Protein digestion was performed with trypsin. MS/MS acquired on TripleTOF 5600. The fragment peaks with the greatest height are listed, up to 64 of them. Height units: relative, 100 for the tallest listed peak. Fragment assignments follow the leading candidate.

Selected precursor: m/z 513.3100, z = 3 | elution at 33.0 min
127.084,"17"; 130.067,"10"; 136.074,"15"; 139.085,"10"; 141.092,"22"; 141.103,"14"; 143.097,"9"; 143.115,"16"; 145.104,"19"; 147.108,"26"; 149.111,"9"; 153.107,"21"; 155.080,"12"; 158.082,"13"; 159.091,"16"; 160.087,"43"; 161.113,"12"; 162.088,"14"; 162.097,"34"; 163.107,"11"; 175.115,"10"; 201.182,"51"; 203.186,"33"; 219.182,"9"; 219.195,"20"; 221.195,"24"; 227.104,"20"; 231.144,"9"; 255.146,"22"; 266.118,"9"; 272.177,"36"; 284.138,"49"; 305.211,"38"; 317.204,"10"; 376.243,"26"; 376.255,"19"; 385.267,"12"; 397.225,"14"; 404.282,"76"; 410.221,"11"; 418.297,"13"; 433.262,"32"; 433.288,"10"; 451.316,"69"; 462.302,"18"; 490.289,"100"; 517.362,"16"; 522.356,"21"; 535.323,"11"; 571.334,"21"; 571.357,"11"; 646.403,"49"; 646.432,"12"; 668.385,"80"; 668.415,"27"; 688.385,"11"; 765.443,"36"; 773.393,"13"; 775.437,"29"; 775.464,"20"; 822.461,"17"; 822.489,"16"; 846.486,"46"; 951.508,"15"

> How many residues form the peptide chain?
9 residues.

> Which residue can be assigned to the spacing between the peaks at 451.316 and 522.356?
The observed gap, 71.040, agrees with the residue mass of alanine (A), 71.037.

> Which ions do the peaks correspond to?
451.316: y1 +K[iTRAQ8plex]
522.356: y2 +A
404.282: b1 +[iTRAQ8plex]-V
517.362: b2 +L
646.403: b3 +E
775.437: b4 +E
846.486: b5 +A
305.211: cleaved tag

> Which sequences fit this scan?
[iTRAQ8plex]-VLEEAVAAK[iTRAQ8plex], probability 0.90

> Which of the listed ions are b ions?
b1, b2, b3, b4 and b5.

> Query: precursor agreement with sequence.
We calculate m/z 513.3185, so the error is -16.6 ppm.